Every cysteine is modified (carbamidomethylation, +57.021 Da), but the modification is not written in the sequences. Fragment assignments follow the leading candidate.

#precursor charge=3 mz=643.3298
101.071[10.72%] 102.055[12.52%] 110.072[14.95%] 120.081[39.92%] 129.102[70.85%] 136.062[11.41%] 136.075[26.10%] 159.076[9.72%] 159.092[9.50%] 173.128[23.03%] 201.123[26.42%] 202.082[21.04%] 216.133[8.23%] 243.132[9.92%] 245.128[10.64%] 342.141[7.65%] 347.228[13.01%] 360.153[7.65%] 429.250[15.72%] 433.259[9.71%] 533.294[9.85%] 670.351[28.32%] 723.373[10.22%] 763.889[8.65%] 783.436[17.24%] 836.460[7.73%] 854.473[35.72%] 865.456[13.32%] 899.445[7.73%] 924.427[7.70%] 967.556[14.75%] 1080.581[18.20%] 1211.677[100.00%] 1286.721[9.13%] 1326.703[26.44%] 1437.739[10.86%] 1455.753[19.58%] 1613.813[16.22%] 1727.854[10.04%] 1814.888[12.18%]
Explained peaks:
* 347.228 = y3 +SKL
* 533.294 = y5 +AD
* 670.351 = y6 +H
* 783.436 = y7 +I
* 854.473 = y8 +A
* 967.556 = y9 +I
* 1211.677 = y11 +PF
* 1326.703 = y12 +D
* 1455.753 = y13 +E
* 763.889 = y14(2+) +A
* 1613.813 = y15 +S
* 1727.854 = y16 +N
* 1814.888 = y17 +S
* 201.123 = b2 +IS
* 836.460 = y8-H2O
* 1437.739 = y13-H2O
* 173.128 = a2
* 159.076 = SA internal
* 202.082 = SN internal
* 216.133 = SK internal
* 245.128 = PF internal
* 360.153 = DPF internal
* 429.250 = PFIA internal
* 102.055 = imm. E
* 110.072 = imm. H
* 120.081 = imm. F
Best hit: ISNSAEDPFIAIHADSKL (almost certain)
Formula: C85H134N22O29 | Bonds covered: 13 of 17 | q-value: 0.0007 | Precursor neutral mass: 1926.968 Da | Order not shown by the fragments: P8-F9, A14-D15, S16-L18

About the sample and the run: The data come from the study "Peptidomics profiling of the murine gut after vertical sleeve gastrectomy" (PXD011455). Sample source (organism): Mus musculus. The study asks whether raised plasma GLP-1 and PYY after bariatric surgery come from changes in gut hormone production. Peptides were profiled in stomach, intestinal regions and pancreas of mice after vertical sleeve gastrectomy or sham surgery. Experimental condition: extract: 80% acetonitrile supernatant, HLB solid phase extraction, reduced and alkylated peptides. No protease was added before measurement. The instrument was Q Exactive.